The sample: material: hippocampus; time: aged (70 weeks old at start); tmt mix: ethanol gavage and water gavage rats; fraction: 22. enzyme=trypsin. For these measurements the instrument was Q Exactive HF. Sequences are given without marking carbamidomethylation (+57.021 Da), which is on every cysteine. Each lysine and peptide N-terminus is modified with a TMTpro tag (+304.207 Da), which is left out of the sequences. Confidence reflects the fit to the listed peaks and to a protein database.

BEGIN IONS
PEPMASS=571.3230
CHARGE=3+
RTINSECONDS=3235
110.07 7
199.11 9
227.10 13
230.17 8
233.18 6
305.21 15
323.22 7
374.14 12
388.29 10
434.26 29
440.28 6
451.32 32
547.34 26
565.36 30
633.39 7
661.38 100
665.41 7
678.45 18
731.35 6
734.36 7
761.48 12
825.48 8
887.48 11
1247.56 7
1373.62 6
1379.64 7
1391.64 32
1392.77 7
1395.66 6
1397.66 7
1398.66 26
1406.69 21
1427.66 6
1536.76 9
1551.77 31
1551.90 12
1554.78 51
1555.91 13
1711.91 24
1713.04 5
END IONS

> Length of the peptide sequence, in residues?
It has 9 residues.

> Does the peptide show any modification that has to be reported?
Yes, list oxidation on M6.

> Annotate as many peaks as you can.
305.21 is cleaved tag | 374.14 is internal-PEM[Oxidation] | 434.26 is b1 | 451.32 is y1 | 547.34 is b2 | 565.36 is y2 | 633.39 is a3 | 661.38 is b3 | 678.45 is y3 | 761.48 is y4-64 | 825.48 is y4 | 887.48 is b5

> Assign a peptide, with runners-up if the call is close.
1. EINPEM[Oxidation]LNK (prob. 0.99)

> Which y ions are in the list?
y1, y2, y3 and y4.

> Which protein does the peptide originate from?
Ubiquitin carboxyl-terminal hydrolase isozyme L1 (Uchl1, Q00981), residues 7 to 15.